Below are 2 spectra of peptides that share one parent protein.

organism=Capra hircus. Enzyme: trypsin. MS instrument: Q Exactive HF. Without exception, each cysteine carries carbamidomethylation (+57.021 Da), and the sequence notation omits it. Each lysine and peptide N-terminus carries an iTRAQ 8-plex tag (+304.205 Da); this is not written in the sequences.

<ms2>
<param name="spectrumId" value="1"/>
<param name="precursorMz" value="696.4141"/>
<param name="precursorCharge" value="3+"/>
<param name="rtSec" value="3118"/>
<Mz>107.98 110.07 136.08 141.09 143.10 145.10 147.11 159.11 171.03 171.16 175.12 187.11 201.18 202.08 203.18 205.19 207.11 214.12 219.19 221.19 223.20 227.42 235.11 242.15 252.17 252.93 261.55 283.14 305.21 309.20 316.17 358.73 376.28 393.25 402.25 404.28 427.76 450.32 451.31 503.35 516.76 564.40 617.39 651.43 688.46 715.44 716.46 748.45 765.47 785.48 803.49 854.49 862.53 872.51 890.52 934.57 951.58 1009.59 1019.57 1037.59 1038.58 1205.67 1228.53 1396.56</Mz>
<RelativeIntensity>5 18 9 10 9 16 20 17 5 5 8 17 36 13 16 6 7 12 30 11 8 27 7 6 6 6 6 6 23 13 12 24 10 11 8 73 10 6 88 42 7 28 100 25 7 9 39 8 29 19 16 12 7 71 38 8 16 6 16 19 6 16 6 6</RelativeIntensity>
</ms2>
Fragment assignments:
451.31: y(1) +K
564.40: y(2) +L
651.43: y(3) +S
765.47: y(4) +N
951.58: y(6) +SV
404.28: b(1) +V
503.35: b(2) +V
617.39: b(3) +N
716.46: b(4) +V
803.49: b(5) +S
890.52: b(6) +S
1037.59: b(7) +F
748.45: y(4)-NH3
785.48: b(5)-H2O
872.51: b(6)-H2O
1019.57: b(7)-H2O
1205.67: b(9)-H2O
376.28: a(1)
688.46: a(4)
1009.59: a(7)
159.11: int(VS-CO)
187.11: int(VS)
214.12: int(VN)
305.21: cleaved tag
Suggested sequence: VVNVSSFVSVNSLK (confidence 99%)

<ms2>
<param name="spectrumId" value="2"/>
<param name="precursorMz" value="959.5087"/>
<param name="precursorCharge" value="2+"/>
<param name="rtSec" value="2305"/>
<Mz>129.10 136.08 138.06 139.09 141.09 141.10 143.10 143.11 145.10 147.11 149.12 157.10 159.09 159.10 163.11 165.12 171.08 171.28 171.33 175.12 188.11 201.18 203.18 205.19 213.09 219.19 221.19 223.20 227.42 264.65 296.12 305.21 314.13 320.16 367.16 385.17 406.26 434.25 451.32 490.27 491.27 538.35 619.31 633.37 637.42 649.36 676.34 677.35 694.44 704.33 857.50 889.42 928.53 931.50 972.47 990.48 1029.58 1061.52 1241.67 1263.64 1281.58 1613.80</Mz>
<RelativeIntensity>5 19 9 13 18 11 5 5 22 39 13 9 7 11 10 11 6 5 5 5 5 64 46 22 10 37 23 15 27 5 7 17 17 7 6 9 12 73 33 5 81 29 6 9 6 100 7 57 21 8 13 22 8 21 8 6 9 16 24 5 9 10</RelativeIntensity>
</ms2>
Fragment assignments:
451.32: y(1) +K
538.35: y(2) +S
637.42: y(3) +V
694.44: y(4) +G
857.50: y(5) +Y
928.53: y(6) +A
1029.58: y(7) +T
1241.67: y(9) +PD
434.25: b(1) +E
491.27: b(2) +G
677.35: b(3) +W
889.42: b(5) +PD
990.48: b(6) +T
1061.52: b(7) +A
1281.58: b(9) +YG
972.47: b(6)-H2O
406.26: a(1)
649.36: a(3)
129.10: int(GV-CO)
157.10: int(GV)
213.09: int(PD)
296.12: int(PDT-H2O)
314.13: int(PDT)
385.17: int(PDTA)
136.08: Imm-Y
159.09: Imm-W
305.21: cleaved tag
Suggested sequence: EGWPDTAYGVSK (confidence 99%)

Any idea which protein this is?
Carbonyl reductase (NADPH) (LOC108633281, A0A452DR39).

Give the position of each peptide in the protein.
VVNVSSFVSVNSLK (135-148), EGWPDTAYGVSK (187-198).

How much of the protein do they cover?
Coverage by residue: 26 of 277 (9%).